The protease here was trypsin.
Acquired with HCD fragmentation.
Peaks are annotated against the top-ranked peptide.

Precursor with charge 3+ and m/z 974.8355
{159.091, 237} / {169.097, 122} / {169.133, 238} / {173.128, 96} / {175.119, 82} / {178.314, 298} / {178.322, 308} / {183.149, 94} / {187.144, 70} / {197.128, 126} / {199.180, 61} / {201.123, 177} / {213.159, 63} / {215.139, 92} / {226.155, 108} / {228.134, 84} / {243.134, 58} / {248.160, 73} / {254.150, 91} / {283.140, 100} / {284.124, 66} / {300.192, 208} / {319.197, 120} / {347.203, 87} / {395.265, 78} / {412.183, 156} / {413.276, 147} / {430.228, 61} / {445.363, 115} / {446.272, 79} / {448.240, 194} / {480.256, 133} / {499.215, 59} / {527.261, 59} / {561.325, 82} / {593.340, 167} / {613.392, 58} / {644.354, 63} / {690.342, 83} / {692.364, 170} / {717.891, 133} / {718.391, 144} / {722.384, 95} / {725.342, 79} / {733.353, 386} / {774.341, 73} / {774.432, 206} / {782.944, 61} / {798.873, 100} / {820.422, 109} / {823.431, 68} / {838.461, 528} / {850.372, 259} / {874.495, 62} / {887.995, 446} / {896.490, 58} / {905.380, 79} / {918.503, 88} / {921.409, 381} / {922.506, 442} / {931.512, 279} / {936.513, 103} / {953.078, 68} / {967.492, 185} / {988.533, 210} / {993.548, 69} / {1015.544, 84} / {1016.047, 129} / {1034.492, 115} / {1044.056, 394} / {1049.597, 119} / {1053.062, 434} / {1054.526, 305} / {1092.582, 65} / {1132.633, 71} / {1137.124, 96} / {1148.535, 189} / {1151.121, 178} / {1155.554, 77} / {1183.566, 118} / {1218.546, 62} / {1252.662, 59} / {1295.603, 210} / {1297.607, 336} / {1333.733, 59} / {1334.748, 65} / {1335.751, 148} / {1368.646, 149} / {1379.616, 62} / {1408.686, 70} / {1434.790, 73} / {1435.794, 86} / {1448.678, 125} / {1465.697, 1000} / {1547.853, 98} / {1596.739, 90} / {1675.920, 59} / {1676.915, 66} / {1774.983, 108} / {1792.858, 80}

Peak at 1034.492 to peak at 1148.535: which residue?
The interval measures 114.043 and matches asparagine (N), residue mass 114.043.

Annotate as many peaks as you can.
175.119: y1 | 347.203: y3 | 446.272: y4 | 690.342: y6 | 850.372: y7 | 921.409: y8 | 1034.492: y9 | 1148.535: y10 | 1295.603: y11 | 1408.686: y12 | 1792.858: y16 | 1155.554: y21++ | 201.123: b2 | 300.192: b3 | 413.276: b4 | 613.392: b6 | 395.265: b4-H2O | 173.128: a2

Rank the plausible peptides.
SIVLLSPLGYSPTGEIFNLAC(+57.02)EDVATR
Reliability: confident, 99%

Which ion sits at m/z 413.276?
The ion b4 accounts for m/z 413.276: the first 4 residues (SIVL), charge 1+.

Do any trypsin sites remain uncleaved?
None were missed.

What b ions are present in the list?
b2, b3, b4 and b6.